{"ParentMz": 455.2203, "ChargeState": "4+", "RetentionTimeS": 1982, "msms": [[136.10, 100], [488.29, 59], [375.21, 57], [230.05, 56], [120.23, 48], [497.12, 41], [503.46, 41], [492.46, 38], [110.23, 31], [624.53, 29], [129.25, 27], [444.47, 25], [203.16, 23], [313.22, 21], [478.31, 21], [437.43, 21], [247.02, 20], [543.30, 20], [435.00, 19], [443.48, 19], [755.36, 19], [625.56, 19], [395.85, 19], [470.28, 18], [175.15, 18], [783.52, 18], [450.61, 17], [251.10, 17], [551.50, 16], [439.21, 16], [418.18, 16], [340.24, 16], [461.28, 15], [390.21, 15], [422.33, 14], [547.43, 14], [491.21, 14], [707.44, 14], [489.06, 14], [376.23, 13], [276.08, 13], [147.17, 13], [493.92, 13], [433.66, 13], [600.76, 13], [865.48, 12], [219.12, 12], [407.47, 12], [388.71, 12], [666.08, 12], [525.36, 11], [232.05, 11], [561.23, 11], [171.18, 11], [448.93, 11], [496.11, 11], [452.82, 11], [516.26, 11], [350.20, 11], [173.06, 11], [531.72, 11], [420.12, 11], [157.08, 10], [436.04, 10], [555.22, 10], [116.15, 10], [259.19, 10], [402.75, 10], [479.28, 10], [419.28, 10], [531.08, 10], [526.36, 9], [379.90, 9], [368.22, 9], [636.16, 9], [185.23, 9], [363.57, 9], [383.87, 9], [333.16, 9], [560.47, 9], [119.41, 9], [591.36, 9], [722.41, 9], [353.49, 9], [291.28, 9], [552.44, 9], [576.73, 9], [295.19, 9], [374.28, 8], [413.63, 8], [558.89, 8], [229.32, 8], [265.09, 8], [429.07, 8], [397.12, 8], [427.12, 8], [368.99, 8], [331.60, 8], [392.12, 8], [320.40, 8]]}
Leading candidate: YM[+15.9949]GTNDHSIASHLVTR (0.98)
PTMs: oxidation on M2 | Molecular formula: C76H120N24O26S | Intensity explained: 26% | Bond coverage: 9 of 15
Peak annotations: 175.15 y(1); 276.08 y(2); 375.21 y(3); 488.29 y(4); 783.52 y(7); 392.12 y(7)^2; 448.93 y(8)^2; 492.46 y(9)^2; 503.46 y(14)^3; 368.22 b(3); 722.41 b(13)^2; 110.23 immonium H; 136.10 immonium Y; 376.23 y(3) iso1

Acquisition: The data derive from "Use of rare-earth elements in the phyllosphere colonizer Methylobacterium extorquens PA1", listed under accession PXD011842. The sample was taken from Methylorubrum extorquens PA1. Cells lysed in 8 M urea by sonication, reduced with TCEP, alkylated with iodoacetamide, trypsin-digested, C18-desalted; nanoLC on a 50 cm EASY-Spray C18 column, Orbitrap Fusion DDA top-speed with HCD and ion-trap MS2. Recorded for this sample: strain: PA1; material: bacterial cells. The protein sample was treated with trypsin for digestion. Peptides were fragmented with HCD and the spectra were recorded on Orbitrap Fusion. Fragment masses are of low resolution, good to about 0.5 m/z.